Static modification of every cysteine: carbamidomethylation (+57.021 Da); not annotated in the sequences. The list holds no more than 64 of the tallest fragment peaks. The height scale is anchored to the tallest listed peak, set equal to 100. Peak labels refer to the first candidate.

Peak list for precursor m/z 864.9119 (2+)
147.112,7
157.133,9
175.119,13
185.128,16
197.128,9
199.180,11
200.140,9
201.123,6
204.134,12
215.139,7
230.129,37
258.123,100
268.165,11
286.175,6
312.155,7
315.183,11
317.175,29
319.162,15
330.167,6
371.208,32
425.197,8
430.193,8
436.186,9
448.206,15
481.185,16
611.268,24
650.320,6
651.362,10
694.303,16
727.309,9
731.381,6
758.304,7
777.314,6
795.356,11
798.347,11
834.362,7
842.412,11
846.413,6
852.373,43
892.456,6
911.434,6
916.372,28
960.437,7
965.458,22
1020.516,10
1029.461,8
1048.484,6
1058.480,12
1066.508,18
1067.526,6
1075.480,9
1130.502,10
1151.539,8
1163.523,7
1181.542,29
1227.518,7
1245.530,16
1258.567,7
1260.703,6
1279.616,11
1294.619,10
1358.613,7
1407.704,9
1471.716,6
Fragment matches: y1 +K at 147.112; y2 +G at 204.134; y3 +D at 319.162; y4 +E at 448.206; y5 +Y at 611.268; y6 +M[+15.9949] at 758.304; y8 +GT at 916.372; y9 +L at 1029.461; y10 +T at 1130.502; y11 +D at 1245.530; y12 +I at 1358.613; b2 +WA at 258.123; b3 +L at 371.208; y4-H2O at 430.193; y6-CH4SO at 694.303; y7-CH4SO at 795.356; y8-CH4SO at 852.373; y9-CH4SO at 965.458; y10-CH4SO at 1066.508; y11-H2O at 1227.518; y12-CH4SO at 1294.619; y13-CH4SO at 1407.704; a2 at 230.129; internal IDT-H2O at 312.155; internal IDT at 330.167
Best match: WALIDTLGTM[+15.9949]YEDGK, probability 99%
Chemical formula: C77H117N17O26S; Precursor error: +0.9 ppm; Intensity explained: 56%; Bonds covered: 12 of 14; Precursor neutral mass: 1727.809 Da; Cleavage: one end was not made by the enzyme; Stretches of unproven order: W1-A2, G8-T9

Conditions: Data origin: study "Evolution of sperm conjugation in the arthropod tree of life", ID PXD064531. Experimental condition: organism: Cuerna striata; material: spermatostyles (pooled from several males); extract: SDS-PAGE gel slice, in-gel tryptic digest; fraction: gel slice 3. enzyme=trypsin. Measured on Orbitrap Fusion Lumos.